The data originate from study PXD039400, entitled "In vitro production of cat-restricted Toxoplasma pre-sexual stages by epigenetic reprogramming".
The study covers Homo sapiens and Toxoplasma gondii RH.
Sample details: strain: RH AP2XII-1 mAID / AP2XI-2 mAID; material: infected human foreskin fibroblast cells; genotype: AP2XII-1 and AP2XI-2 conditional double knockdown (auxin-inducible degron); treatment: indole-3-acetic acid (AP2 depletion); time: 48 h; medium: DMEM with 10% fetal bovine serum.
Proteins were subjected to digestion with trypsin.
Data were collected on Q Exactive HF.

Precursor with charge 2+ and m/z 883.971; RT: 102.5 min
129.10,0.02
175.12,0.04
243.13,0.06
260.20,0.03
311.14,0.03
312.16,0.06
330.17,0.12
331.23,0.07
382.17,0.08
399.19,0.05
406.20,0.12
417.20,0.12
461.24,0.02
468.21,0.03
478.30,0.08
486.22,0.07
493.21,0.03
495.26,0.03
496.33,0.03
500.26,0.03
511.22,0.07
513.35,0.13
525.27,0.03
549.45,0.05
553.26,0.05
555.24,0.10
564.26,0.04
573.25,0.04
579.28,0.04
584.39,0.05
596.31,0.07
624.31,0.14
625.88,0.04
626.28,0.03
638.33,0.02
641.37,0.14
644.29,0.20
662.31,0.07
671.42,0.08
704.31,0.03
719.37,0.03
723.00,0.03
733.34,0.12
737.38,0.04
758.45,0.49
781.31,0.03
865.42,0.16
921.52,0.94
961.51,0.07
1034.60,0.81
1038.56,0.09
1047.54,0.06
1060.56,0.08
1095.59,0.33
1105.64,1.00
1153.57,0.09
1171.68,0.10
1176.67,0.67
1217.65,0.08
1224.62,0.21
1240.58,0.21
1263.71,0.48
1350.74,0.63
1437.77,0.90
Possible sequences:
1. (ac)-SSLSSSAALYSSAPLKR, probability 99%
Theoretical neutral mass: 1765.9210 Da
Intensity explained: 70%
Bond coverage: 12 of 16
Taxon: Toxoplasma gondii
Observed mass: 1765.927 Da
Order taken from the database: S1-L3, P14-K16
Labelled peaks: y1 = 175.12; b3-H2O = 312.16; b3 = 330.17; b4-H2O = 399.19; b4 = 417.20; b5-H2O = 486.22; y4-NH3 = 496.33; y4 = 513.35; b6-H2O = 573.25; y5 = 584.39; b7-H2O = 644.29; b7 = 662.31; y6 = 671.42; b8 = 733.34; y7 = 758.45; y8 = 921.52; y9 = 1034.60; y10 = 1105.64; y11 = 1176.67; y12 = 1263.71; y13 = 1350.74; y14 = 1437.77